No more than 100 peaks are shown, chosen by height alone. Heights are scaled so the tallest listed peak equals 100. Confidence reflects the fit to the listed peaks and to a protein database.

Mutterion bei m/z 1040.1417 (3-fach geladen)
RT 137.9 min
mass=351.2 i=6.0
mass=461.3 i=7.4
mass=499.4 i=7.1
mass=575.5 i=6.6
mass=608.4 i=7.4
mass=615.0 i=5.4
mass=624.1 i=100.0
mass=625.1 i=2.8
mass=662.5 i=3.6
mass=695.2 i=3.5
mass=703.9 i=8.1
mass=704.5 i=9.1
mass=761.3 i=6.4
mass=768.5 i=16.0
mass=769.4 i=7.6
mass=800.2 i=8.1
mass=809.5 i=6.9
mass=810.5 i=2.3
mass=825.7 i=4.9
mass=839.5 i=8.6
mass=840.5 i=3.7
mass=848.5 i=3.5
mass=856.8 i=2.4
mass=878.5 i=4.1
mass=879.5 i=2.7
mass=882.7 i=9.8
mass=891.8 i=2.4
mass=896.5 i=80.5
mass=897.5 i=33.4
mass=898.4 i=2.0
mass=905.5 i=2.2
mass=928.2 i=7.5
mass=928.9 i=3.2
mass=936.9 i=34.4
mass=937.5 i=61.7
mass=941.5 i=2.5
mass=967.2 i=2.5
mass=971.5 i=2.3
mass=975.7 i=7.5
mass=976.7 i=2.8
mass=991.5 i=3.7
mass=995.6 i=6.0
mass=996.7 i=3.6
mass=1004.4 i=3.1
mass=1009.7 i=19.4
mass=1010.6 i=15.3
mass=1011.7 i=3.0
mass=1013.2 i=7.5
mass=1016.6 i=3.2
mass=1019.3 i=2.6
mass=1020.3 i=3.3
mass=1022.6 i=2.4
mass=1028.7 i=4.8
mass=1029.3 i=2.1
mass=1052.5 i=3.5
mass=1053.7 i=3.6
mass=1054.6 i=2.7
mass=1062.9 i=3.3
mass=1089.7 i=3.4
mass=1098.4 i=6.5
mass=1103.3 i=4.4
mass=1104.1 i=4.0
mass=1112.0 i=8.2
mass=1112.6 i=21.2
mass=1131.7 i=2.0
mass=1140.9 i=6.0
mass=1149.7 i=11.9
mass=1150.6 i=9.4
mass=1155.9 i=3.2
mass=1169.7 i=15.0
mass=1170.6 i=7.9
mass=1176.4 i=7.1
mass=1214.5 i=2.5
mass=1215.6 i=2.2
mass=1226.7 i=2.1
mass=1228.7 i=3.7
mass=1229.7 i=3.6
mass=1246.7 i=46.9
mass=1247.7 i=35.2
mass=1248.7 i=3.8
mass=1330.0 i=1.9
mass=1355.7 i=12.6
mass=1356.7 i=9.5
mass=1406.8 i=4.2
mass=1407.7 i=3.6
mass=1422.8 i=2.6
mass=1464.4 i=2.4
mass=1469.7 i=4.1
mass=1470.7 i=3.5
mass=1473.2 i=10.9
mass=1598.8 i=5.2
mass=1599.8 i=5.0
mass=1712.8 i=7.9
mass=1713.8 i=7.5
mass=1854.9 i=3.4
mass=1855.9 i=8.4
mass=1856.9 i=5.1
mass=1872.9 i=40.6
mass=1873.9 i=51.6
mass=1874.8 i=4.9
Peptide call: (+229.16)-GLVYM(+15.99)SIC(+57.02)GENENC(+57.02)PPGVGAC(+57.02)FGQTR
Match probability: 0.99
Other candidates: none close
Calculated mass: 3117.3979 Da | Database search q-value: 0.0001 | Organism: Homo sapiens
Peaks accounted for: y12(2+) (624.1), y8 (896.5), b14+i (1873.9), y12 (1246.7), b14 (1872.9), y12+i (1247.7), b14(2+) (936.9), y8+i (897.5), b7 (1009.7), y6 (768.5), b7+i (1010.6), b8 (1169.7), b10 (1355.7), y11 (1149.7), y16(2+) (882.7), b10+i (1356.7), y11+i (1150.6), y7 (839.5), b14-NH3 (1855.9), y20(2+) or b18(2+) (1112.0), b12(2+) (800.2), y13(2+) (703.9), b8+i (1170.6), b13 (1712.8), y6+i (769.4), y18(2+) (975.7), b13+i (1713.8), y5 (608.4), y4 (461.3), b3 (499.4), b5 (809.5), y9 (995.6), b12 (1598.8), b14-NH3+i (1856.9), b12+i (1599.8), y15(2+) (825.7), y13 (1406.8), b11 (1469.7), y12-H2O (1228.7), y7+i (840.5), b4 (662.5), y9+i (996.7), b11+i (1470.7), y10 (1052.5), b14-H2O (1854.9), b5+i (810.5), b9 (1226.7)

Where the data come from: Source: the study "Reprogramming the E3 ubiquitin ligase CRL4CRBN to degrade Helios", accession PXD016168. This one is from Homo sapiens. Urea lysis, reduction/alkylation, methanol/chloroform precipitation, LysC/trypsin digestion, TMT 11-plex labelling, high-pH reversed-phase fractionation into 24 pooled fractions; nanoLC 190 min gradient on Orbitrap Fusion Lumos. Peptides were generated by digestion with trypsin. MS/MS on Orbitrap Fusion Lumos, fragmentation by CID. The fragment scans are low resolution (about ±0.5 m/z).